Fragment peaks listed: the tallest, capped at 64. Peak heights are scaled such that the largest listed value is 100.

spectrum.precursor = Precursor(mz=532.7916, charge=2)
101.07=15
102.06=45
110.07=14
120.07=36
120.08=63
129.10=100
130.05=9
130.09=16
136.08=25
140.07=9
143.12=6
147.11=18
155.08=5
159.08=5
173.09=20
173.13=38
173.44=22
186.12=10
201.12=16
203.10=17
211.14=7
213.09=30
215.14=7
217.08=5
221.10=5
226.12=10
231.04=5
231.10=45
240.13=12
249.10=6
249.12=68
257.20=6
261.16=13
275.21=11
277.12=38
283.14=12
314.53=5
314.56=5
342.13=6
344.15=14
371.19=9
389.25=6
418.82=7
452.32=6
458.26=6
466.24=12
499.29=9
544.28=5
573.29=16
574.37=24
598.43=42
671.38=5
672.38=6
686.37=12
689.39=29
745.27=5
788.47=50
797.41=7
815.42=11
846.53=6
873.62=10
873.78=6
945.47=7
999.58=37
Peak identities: 147.11 = y1+, 261.16 = y2+, 389.25 = y3+, 574.37 = y5+, 689.39 = y6+, 788.47 = y7+, 277.12 = b2+, 129.10 = y1-H2O+, 130.09 = y1-NH3+, 671.38 = y6-H2O+, 672.38 = y6-NH3+, 249.12 = a2+, 344.15 = EVD internal, 102.06 = E immonium, 120.08 = F immonium
Leading candidate: FEVDGKKNK (prob. 99%)
Calculated mass: 1063.5662 Da
Mass error: +2.3 ppm
Intensity explained: 44%
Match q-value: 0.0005
Protein match: Histone acetyltransferase KAT7 (KAT7, O95251)
Position in protein: 407-415
Taxon: Homo sapiens
Precursor neutral mass: 1063.569 Da

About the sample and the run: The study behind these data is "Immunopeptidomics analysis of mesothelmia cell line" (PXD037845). Taxon: Homo sapiens. Enzyme field: none; sample not digested. Instrument used: Orbitrap Fusion.